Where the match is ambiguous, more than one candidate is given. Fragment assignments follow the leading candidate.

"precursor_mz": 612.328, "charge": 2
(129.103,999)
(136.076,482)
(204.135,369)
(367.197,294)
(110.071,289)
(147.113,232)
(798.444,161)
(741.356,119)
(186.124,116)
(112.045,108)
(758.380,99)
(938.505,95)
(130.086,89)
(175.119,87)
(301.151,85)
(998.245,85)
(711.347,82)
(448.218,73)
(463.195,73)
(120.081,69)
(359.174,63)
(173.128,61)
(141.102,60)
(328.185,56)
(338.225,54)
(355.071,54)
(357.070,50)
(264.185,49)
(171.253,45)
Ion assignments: y1 147.113, y2 204.135, y3 367.197, y6 711.347, b2 186.124, b3 301.151, b7 758.380, y1-H2O 129.103, y1-NH3 130.086, b7-NH3 741.356, internal-DVI 328.185, internal-IMN 359.174, imm Y 136.076
Assignment: KGDVIMNVYGK 0.99
Mods: none
Monoisotopic mass: 1222.6380 Da
Matched intensity: 69%
Bond coverage: 7 of 10

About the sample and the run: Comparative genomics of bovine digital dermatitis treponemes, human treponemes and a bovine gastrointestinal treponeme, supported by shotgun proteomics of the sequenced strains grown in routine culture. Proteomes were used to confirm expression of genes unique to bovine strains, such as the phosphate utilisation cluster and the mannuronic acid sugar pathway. Conditions of this sample: organism: Treponema pedis; material: cell pellet. For digestion, trypsin was used. Spectra were acquired on Q Exactive.